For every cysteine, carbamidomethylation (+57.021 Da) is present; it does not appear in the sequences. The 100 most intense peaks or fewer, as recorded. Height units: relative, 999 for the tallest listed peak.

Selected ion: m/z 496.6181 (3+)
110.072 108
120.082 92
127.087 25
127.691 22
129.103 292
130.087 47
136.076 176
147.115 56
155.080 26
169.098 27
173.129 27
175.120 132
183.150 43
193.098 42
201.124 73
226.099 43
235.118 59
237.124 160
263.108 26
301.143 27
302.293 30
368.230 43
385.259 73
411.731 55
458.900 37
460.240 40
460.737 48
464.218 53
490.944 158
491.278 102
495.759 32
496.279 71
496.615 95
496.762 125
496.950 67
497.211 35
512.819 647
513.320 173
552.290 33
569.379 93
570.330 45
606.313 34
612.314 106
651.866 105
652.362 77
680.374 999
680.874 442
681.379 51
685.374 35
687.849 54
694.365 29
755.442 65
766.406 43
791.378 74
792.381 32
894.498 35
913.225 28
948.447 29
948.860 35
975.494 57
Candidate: KGYDLRADAIPIR (confidence 99%)
Elemental formula: C66H110N20O19
Calculated monoisotopic mass: 1486.8256 Da
Precursor error: +4.6 ppm
Matched intensity: 63%
Bonds covered: 8 of 12
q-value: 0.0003
Order not fixed by the main ion series: L5-R6, A7-D8, A9-I10, P11-I12
Fragment ions: 136.076 imm(Y), 169.098 b_2-NH3, 175.120 y_1, 368.230 y_3-NH3, 385.259 y_3, 460.240 b_8++, 464.218 b_4, 490.944 prec-NH3+++, 491.278 prec-NH3+++ 13C, 496.615 prec+++, 496.950 prec+++ 13C, 512.819 y_9++, 513.320 y_9++ 13C, 552.290 b_10++, 569.379 y_5, 570.330 y_10++, 651.866 y_11++, 652.362 y_11++ 13C, 680.374 y_12++, 680.874 y_12++ 13C, 681.379 y_12++ 13C2, 755.442 y_7

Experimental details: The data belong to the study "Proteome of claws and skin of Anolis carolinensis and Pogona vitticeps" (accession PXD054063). The study covers Anolis carolinensis and Pogona vitticeps. The sample: material: back skin. Proteins were cut into peptides with trypsin. Peptides were fragmented with HCD and the spectra were recorded on Orbitrap Exploris 480.